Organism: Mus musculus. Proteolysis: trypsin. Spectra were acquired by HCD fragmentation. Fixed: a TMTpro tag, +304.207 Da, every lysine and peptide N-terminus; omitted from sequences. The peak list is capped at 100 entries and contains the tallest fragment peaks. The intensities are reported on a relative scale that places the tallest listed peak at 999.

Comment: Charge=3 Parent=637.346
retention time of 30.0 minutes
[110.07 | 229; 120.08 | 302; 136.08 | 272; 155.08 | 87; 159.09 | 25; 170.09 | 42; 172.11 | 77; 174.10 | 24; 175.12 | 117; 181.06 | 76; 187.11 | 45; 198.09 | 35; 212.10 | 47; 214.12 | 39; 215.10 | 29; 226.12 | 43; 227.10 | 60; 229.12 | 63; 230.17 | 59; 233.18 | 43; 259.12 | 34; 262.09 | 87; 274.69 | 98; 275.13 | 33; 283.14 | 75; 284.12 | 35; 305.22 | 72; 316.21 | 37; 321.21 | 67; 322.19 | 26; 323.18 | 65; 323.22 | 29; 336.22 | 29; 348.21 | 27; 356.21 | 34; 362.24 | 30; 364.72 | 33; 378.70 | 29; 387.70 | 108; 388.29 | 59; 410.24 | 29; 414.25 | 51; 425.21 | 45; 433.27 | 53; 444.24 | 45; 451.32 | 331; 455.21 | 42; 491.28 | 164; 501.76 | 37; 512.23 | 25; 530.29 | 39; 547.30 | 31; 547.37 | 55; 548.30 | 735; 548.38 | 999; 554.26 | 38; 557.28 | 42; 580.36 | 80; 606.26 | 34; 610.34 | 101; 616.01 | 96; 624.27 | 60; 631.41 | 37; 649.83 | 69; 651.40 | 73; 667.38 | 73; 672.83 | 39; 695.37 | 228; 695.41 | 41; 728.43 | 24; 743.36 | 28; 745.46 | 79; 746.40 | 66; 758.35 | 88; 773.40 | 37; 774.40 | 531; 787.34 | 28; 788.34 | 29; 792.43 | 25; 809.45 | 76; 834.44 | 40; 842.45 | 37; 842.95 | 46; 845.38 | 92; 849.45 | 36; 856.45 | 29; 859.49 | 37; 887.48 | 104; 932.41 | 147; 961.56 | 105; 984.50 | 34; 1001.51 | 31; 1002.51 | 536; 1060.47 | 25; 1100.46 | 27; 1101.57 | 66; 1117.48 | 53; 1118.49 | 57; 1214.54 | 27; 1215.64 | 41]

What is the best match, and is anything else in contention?
* GEGPELDVNM[+15.9949]PK [very high]

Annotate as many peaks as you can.
* 155.08 = int GP
* 187.11 = int DV-CO
* 214.12 = int VN
* 215.10 = int DV
* 227.10 = int PE
* 229.12 = int LD
* 262.09 = int NM[+15.9949]
* 274.69 = y2²⁺
* 284.12 = int EGP
* 305.22 = tag ion
* 316.21 = y3-CH4SO²⁺
* 348.21 = y3²⁺
* 362.24 = b1
* 451.32 = y1
* 455.21 = int PELD
* 491.28 = b2
* 530.29 = b3-H2O
* 548.30 = b3
* 548.38 = y2
* 616.01 = prec-CH4SO³⁺
* 631.41 = y3-CH4SO
* 695.41 = y3
* 745.46 = y4-CH4SO
* 746.40 = a5
* 774.40 = b5
* 792.43 = y4-NH3
* 809.45 = y4
* 859.49 = a6
* 887.48 = b6
* 984.50 = b7-H2O
* 1002.51 = b7
* 1101.57 = b8
* 1215.64 = b9

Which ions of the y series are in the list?
y1, y2, y3 and y4.

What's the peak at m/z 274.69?
The m/z 274.69 peak is y2²⁺, meaning the last 2 residues (PK), charge 2+.

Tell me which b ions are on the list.
b1, b2, b3, b5, b6, b7, b8 and b9.